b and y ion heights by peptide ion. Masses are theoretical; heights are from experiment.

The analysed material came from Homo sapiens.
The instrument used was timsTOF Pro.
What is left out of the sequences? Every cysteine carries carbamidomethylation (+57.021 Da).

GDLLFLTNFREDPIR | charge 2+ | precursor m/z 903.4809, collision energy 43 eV
```
385.256 (1.000) [y3]
399.224 (0.413) [b4]
500.283 (0.365) [y4]
659.376 (0.333) [b6]
932.495 (0.083) [y7]
1421.706 (0.069) [b12]
```

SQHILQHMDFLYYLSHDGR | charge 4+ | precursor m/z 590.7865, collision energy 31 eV
```
675.835 (1.000) [b11^2]
707.383 (0.833) [b6]
242.617 (0.644) [y4^2]
353.157 (0.613) [b3]
684.342 (0.563) [y6]
545.759 (0.518) [b9^2]
562.280 (0.518) [y9^2]
216.098 (0.514) [b2]
488.245 (0.482) [b8^2]
571.258 (0.469) [y5]
619.293 (0.419) [b10^2]
827.378 (0.396) [y13^2]
847.406 (0.378) [y7]
635.814 (0.356) [y10^2]
484.226 (0.333) [y4]
693.328 (0.324) [y11^2]
1010.469 (0.293) [y8]
232.140 (0.270) [y2]
1007.486 (0.266) [b16^2]
579.325 (0.135) [b5]
1350.662 (0.108) [b11]
```

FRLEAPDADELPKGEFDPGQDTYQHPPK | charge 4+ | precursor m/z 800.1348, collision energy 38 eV
```
606.336 (1.000) [y5]
965.963 (0.917) [b17^2]
829.420 (0.800) [b7]
415.214 (0.785) [b7^2]
970.961 (0.761) [y17^2]
341.218 (0.756) [y3]
546.303 (0.712) [b4]
1257.611 (0.683) [b11]
634.307 (0.673) [y11^2]
617.341 (0.644) [b5]
834.915 (0.639) [b15^2]
508.246 (0.625) [b9^2]
450.732 (0.590) [b8^2]
1144.527 (0.546) [b10]
357.700 (0.498) [b6^2]
1170.554 (0.468) [y10]
677.836 (0.463) [b12^2]
572.767 (0.458) [b10^2]
1149.537 (0.449) [y20^2]
1360.627 (0.449) [b24^2]
629.309 (0.444) [b11^2]
244.166 (0.410) [y2]
769.399 (0.405) [y6]
1113.532 (0.400) [y9]
478.277 (0.385) [y4]
493.241 (0.380) [y8^2]
870.447 (0.380) [y7]
985.474 (0.375) [y8]
1296.598 (0.366) [b23^2]
770.394 (0.361) [b14^2]
908.449 (0.346) [b16^2]
900.457 (0.317) [b8]
1015.484 (0.302) [b9]
858.387 (0.298) [y15^2]
1164.543 (0.249) [b21^2]
1043.000 (0.161) [b19^2]
```

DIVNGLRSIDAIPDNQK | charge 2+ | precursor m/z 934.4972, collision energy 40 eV
```
714.378 (1.000) [y6]
1426.765 (0.719) [y13]
601.294 (0.712) [y5]
785.415 (0.396) [y7]
442.230 (0.374) [b4]
1154.616 (0.302) [b11]
```

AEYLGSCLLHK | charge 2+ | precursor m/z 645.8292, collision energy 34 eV
```
364.150 (1.000) [b3]
510.340 (0.794) [y4]
814.424 (0.561) [y7]
1090.571 (0.556) [y9]
1144.546 (0.500) [b10]
284.172 (0.483) [y2]
927.508 (0.395) [y8]
534.256 (0.328) [b5]
670.370 (0.322) [y5]
894.403 (0.217) [b8]
1007.487 (0.183) [b9]
757.403 (0.061) [y6]
```

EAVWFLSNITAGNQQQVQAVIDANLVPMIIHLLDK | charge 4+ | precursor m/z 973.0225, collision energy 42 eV
```
633.303 (1.000) [b5]
300.155 (0.954) [b3]
589.852 (0.791) [y10^2]
491.791 (0.768) [y8^2]
1079.628 (0.698) [y9]
1178.697 (0.644) [y10]
625.367 (0.597) [y5]
902.524 (0.550) [y16^2]
746.387 (0.411) [b6]
```

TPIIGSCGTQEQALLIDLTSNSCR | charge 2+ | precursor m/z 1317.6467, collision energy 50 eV
```
623.257 (1.000) [y5]
1065.499 (0.733) [y9]
837.388 (0.641) [y7]
952.415 (0.595) [y8]
536.225 (0.466) [y4]
482.297 (0.397) [b5]
724.304 (0.389) [y6]
729.360 (0.389) [b7]
```

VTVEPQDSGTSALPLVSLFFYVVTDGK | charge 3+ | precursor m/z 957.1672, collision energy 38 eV
```
928.477 (1.000) [y8]
1285.627 (0.987) [b13]
781.409 (0.923) [y7]
769.373 (0.846) [b7]
654.346 (0.577) [b6]
1075.546 (0.513) [y9]
420.209 (0.461) [y4]
1275.662 (0.461) [y11]
1014.474 (0.256) [b10]
```

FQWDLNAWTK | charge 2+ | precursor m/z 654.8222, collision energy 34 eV
```
1033.510 (1.000) [y8]
619.320 (0.897) [y5]
847.431 (0.870) [y7]
732.404 (0.752) [y6]
276.134 (0.673) [b2]
434.240 (0.615) [y3]
505.277 (0.516) [y4]
248.160 (0.296) [y2]
690.325 (0.258) [b5]
577.241 (0.237) [b4]
804.367 (0.237) [b6]
875.405 (0.230) [b7]
1161.569 (0.220) [y9]
```

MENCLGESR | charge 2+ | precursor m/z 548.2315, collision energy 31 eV
```
561.299 (1.000) [y5]
391.194 (0.910) [y3]
835.373 (0.545) [y7]
262.151 (0.346) [y2]
721.330 (0.327) [y6]
448.215 (0.280) [y4]
964.415 (0.190) [y8]
```

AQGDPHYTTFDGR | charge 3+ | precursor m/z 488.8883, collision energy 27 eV
```
547.257 (1.000) [y9^2]
696.331 (0.910) [y6]
498.730 (0.876) [y8^2]
606.263 (0.793) [b6]
232.140 (0.786) [y2]
633.281 (0.683) [y11^2]
697.310 (0.655) [y12^2]
870.374 (0.607) [b8]
971.422 (0.572) [b9]
595.283 (0.545) [y5]
347.167 (0.531) [y3]
859.394 (0.503) [y7]
494.236 (0.441) [y4]
996.453 (0.331) [y8]
```

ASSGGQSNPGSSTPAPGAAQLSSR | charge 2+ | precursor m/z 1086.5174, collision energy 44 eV
```
930.391 (1.000) [b11]
1054.564 (0.631) [y11]
661.363 (0.606) [y6]
689.285 (0.587) [b8]
732.400 (0.406) [y7]
886.474 (0.375) [y9]
1483.750 (0.319) [y16]
1118.471 (0.250) [b13]
1286.561 (0.213) [b15]
```

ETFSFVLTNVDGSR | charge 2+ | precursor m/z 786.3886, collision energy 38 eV
```
319.172 (1.000) [y3]
748.358 (0.753) [y7]
925.467 (0.632) [b8]
262.151 (0.604) [y2]
434.199 (0.586) [y4]
533.268 (0.552) [y5]
711.335 (0.523) [b6]
378.166 (0.460) [b3]
612.266 (0.419) [b5]
1138.578 (0.391) [b10]
861.442 (0.368) [y8]
960.511 (0.339) [y9]
465.198 (0.333) [b4]
647.311 (0.310) [y6]
1039.510 (0.276) [b9]
1194.611 (0.276) [y11]
1107.579 (0.270) [y10]
```

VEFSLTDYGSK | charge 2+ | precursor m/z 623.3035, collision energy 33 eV
```
1017.489 (1.000) [y9]
670.304 (0.600) [y6]
870.420 (0.594) [y8]
569.257 (0.533) [y5]
783.388 (0.448) [y7]
```